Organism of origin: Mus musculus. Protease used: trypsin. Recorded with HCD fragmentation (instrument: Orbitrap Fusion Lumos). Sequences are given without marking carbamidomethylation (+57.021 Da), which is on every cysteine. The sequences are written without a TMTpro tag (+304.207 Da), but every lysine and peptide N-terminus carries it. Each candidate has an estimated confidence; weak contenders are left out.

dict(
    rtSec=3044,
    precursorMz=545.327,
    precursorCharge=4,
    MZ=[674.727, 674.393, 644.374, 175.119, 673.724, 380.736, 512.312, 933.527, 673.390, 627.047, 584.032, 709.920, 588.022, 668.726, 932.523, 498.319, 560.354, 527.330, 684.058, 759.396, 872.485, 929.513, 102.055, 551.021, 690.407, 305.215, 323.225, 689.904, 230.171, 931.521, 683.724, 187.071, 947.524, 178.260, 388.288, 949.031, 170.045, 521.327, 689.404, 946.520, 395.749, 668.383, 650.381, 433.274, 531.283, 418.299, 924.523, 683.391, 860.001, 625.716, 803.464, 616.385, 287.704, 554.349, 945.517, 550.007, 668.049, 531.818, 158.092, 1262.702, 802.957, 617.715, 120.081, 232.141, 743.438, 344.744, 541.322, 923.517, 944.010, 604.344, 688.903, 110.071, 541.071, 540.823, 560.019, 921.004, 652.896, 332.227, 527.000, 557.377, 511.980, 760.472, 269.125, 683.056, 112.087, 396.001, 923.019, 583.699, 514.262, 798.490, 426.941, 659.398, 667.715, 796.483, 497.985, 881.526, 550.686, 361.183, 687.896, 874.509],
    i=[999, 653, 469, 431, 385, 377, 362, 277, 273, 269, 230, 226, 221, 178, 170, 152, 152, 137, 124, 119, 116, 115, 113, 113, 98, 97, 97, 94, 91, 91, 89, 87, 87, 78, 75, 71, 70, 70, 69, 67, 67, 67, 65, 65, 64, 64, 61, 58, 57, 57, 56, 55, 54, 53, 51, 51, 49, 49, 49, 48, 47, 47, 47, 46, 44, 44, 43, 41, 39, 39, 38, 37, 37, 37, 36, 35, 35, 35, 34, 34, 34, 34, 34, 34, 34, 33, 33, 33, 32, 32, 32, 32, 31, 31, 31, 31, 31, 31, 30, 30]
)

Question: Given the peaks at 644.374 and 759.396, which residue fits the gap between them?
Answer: Measured gap 115.022 versus residue mass 115.027: a match to aspartate (D).

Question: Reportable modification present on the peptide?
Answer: No, none.

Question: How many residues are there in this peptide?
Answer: Number of residues: 13.

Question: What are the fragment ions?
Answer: 175.119 y1; 644.374 y5; 759.396 y6; 872.485 y7; 652.896 y8++; 709.920 y9++; 802.957 y11++; 418.299 b1; 287.704 b2++; 323.225 b3++; 760.472 b4; 380.736 b4++; 874.509 b5; 512.312 b8+++; 550.007 b9+++; 881.526 b10++; 588.022 b10+++; 625.716 b11+++; 668.726 b12+++; 158.092 y1-NH3; 514.262 y4-NH3; 557.377 b2-NH3; 743.438 b4-NH3; 540.823 parent-H2O++++; 541.071 parent-NH3++++; 102.055 Imm-E; 112.087 Imm-R-NH3; 305.215 tag ion; 541.322 parent-NH3++++ 13C; 803.464 y11++ 13C

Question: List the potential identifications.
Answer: IRADNKLDINLER (99%)

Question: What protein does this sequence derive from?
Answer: Coiled-coil domain-containing protein 90B, mitochondrial (Ccdc90b, Q8C3X2), residues 162 to 174.

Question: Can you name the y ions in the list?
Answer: y1, y5, y6, y7, y8, y9 and y11.

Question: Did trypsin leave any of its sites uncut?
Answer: 2 missed, following R2 and K6.

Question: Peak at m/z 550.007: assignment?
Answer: mz=550.007; ion=b9+++; description=the first 9 residues (IRADNKLDI), charge 3+